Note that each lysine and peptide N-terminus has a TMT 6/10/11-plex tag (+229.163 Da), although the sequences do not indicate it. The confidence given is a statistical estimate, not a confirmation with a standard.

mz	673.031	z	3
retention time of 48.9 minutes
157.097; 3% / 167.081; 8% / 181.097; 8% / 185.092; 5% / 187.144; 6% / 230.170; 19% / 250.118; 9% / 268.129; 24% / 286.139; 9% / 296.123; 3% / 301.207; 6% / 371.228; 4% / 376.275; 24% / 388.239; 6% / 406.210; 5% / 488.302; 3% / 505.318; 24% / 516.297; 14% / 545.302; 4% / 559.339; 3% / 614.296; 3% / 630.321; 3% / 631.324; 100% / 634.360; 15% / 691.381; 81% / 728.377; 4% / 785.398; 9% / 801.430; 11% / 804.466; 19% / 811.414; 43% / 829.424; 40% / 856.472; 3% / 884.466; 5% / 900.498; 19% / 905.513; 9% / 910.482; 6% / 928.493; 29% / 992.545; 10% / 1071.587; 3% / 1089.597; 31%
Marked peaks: b4 (631.32); y4 (691.38); b6-H2O (811.41); b6 (829.42); y8 (1089.60); b7 (928.49); y1 (376.28); y2 (505.32); internal-PST-H2O (268.13); tag ion (230.17); a7 (900.50); y5 (804.47); y3 (634.36); b3 (516.30); a6 (801.43); y7 (992.55); y6 (905.51); internal-PST (286.14); internal-PS-H2O (167.08); b1 (301.21); b2 (388.24); b7-H2O (910.48); internal-PS (185.09); b5 (728.38); y8 2+ (545.30); y8-H2O (1071.59); internal-PS-CO (157.10); b4-NH3 (614.30); a3 (488.30)
Sequence: ASQDPTVPSTIGEEK, 99%
Molecular formula: C81[13C]8H147N19[15N]2O31; Monoisotopic mass: 2016.0781 Da; Intensity explained: 91%; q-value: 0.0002; Measured neutral mass: 2016.071 Da

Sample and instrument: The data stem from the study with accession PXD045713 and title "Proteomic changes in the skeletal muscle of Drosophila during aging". Sample organism: Drosophila melanogaster. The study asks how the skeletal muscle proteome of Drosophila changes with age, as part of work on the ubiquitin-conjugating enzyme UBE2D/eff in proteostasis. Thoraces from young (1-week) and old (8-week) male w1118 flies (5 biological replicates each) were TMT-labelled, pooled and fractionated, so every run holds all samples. The sample: run type: fraction series; strain: w1118; material: thorax (skeletal muscle), male; mixed conditions: age 1 week and 8 weeks; fraction: 2. Proteins were proteolysed with trypsin. Note that the data were acquired on Orbitrap Fusion with HCD fragmentation.